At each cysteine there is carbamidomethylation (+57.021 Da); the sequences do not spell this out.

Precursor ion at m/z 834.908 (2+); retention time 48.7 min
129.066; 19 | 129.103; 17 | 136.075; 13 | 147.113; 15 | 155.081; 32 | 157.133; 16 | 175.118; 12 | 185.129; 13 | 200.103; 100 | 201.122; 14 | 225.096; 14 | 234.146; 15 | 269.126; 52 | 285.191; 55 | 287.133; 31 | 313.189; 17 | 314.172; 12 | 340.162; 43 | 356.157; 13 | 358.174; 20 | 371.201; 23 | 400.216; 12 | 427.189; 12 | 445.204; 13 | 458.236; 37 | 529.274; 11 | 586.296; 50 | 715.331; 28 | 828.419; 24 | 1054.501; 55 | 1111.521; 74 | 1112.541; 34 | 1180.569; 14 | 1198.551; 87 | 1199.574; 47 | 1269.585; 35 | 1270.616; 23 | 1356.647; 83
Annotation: {"147.11": "y1", "234.15": "y2", "371.20": "y3", "458.24": "y4", "529.27": "y5", "586.30": "y6", "715.33": "y7", "828.42": "y8", "1054.50": "y10", "1111.52": "y11", "1198.55": "y12", "1269.59": "y13", "1356.65": "y14", "129.07": "b2", "200.10": "b3", "313.19": "b4", "400.22": "b5", "129.10": "y1-18", "1180.57": "y12-18", "285.19": "a4", "155.08": "int(GP)", "157.13": "int(AI-28)", "185.13": "int(AI)", "201.12": "int(IS)", "225.10": "int(SH)"}
First choice: AGAISASGPELEGASHSK, near certain
Modified residues: none
Chemical formula: C69H113N21O27
Intensity explained: 73%
Cleavages seen: 15 of 17
Protein match: AHNAK nucleoprotein (Ahnak, A0ABK0LFP9)
Measured neutral mass: 1667.801 Da
Order taken from the database: A1-G2, P9-E10

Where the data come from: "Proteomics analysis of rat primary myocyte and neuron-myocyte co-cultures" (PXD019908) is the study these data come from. The biological source of the sample is Rattus norvegicus. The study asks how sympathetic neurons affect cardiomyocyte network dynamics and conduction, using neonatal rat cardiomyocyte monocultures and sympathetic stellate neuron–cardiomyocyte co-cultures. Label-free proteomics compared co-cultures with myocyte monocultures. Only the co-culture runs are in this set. The peptides come from proteins digested with trypsin. Note that the instrument was Q Exactive.